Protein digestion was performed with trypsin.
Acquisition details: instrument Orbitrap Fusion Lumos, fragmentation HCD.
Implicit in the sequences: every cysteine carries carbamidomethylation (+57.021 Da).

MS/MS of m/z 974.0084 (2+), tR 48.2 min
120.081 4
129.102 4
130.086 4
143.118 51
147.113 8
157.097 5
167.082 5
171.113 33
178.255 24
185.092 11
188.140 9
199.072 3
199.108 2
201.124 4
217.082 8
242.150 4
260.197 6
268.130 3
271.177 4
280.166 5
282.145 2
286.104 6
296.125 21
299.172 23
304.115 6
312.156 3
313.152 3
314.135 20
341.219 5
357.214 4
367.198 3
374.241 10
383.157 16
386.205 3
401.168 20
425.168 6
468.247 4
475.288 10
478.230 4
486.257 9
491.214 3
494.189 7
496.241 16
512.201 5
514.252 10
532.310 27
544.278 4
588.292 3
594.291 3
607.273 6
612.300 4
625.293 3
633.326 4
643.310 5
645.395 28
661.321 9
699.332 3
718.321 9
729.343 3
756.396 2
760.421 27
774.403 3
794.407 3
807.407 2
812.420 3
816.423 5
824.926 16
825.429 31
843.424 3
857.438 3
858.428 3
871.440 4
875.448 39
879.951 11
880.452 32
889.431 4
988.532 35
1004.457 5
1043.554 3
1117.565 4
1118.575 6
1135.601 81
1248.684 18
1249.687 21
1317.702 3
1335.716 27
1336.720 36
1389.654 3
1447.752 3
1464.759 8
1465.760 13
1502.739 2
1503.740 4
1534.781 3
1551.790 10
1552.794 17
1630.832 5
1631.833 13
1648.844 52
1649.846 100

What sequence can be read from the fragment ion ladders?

Taking the precursor at m/z 974.0084 with its charge of 2+, we get a neutral mass of 1946.002 Da.

The y series goes from the C-terminus, and its starting value is water plus a proton (19.018):
y1 147.113: +128.095 = K
y2 260.197: +113.084 = L/I
y3 374.241: +114.044 = N
y4 475.288: +101.047 = T
y5 532.310: +57.022 = G
y6 645.395: +113.085 = L/I
y7 760.421: +115.026 = D
y8 875.448: +115.027 = D
y9 988.532: +113.084 = L/I
y10 1135.601: +147.069 = F
y11 1248.684: +113.083 = L/I
y12 1335.716: +87.032 = S
y13 1464.759: +129.043 = E
y14 1551.790: +87.031 = S
y15 1648.844: +97.054 = P
How far from the last y ion to MH+? 298.17 = a stretch of undetermined residues

b ladder as read from the N-terminus, with a proton (1.007) as the base:
b2 171.113: +170.106 = perhaps A + V, or G + L/I (order unknown)
b3 299.172: +128.059 = Q
b 612.300: +313.128 = a stretch of undetermined residues
b 699.332: +87.032 = S
b 812.420: +113.088 = L/I

These singly charged ions give only part of the sequence: <170.106>QPSESLFLDDLGTNLK. Mass does not tell L from I, so L stands for either.

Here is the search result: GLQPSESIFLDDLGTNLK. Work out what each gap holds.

The gap of 170.106 is GL, calculated 170.106.
Whole peptide: calculated 1946.000 Da, measured 1946.002.

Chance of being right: 99%
Peak labels:
147.113: y1
260.197: y2
374.241: y3
475.288: y4
532.310: y5
645.395: y6
760.421: y7
875.448: y8
988.532: y9
1135.601: y10
1248.684: y11
1335.716: y12
1464.759: y13
1551.790: y14
1648.844: y15
824.926: y15²⁺
171.113: b2
299.172: b3
612.300: b6
699.332: b7
812.420: b8
129.102: y1-H2O
130.086: y1-NH3
357.214: y3-NH3
857.438: y8-H2O
858.428: y8-NH3
486.257: y9-NH3²⁺
1118.575: y10-NH3
1317.702: y12-H2O
1630.832: y15-H2O
879.951: y16-H2O²⁺
282.145: b3-NH3
594.291: b6-H2O
794.407: b8-H2O
143.118: a2
271.177: a3
157.097: internal PS-CO
167.082: internal PS-H2O
185.092: internal PS
199.072: internal SE-H2O
201.124: internal SI
217.082: internal SE
242.150: internal LQ
286.104: internal SES-H2O
296.125: internal PSE-H2O
304.115: internal SES
313.152: internal QPS
314.135: internal PSE
386.205: internal LGTN
401.168: internal PSES
491.214: internal FLDD
514.252: internal PSESI
661.321: internal PSESIF
120.081: imm F
825.429: y15²⁺ isotope
1249.687: y11 isotope
1336.720: y12 isotope
1465.760: y13 isotope
1552.794: y14 isotope
1649.846: y15 isotope